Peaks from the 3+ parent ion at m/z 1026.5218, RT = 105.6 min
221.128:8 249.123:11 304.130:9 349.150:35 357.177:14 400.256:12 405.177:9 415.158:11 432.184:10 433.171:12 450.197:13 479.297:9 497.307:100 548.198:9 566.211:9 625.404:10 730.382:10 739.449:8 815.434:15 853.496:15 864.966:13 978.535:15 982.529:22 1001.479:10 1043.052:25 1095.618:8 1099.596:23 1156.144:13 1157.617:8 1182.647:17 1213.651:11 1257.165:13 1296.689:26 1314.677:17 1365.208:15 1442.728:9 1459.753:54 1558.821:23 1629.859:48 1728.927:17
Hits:
1. SNFTDSDLLENLVAVYNSIENNKPPGVK (prob. 0.99)
Error: +2.7 ppm
Share of listed intensity explained: 91%
Cleavages seen: 21 of 27
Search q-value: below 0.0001
Species: Ectocarpus siliculosus
Order not shown by the fragments: S1-F3, N11-L12, P25-K28
Fragment matches: 400.26 (y4), 497.31 (y5), 625.40 (y6), 739.45 (y7), 853.50 (y8), 982.53 (y9), 1095.62 (y10), 1182.65 (y11), 1296.69 (y12), 1459.75 (y13), 730.38 (y13 2+), 1558.82 (y14), 1629.86 (y15), 815.43 (y15 2+), 1728.93 (y16), 864.97 (y16 2+), 978.54 (y18 2+), 1043.05 (y19 2+), 1099.60 (y20 2+), 1156.14 (y21 2+), 1213.65 (y22 2+), 1257.17 (y23 2+), 1314.68 (y24 2+), 1365.21 (y25 2+), 349.15 (b3), 450.20 (b4), 1442.73 (y13-NH3), 432.18 (b4-H2O), 433.17 (b4-NH3), 548.20 (b5-NH3), 221.13 (int. FT-CO), 249.12 (int. FT), 357.18 (int. LEN)

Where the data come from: Sample origin: Ectocarpus siliculosus. Enzyme used for proteolysis: trypsin. Run on Q Exactive HF-X, fragmented with HCD.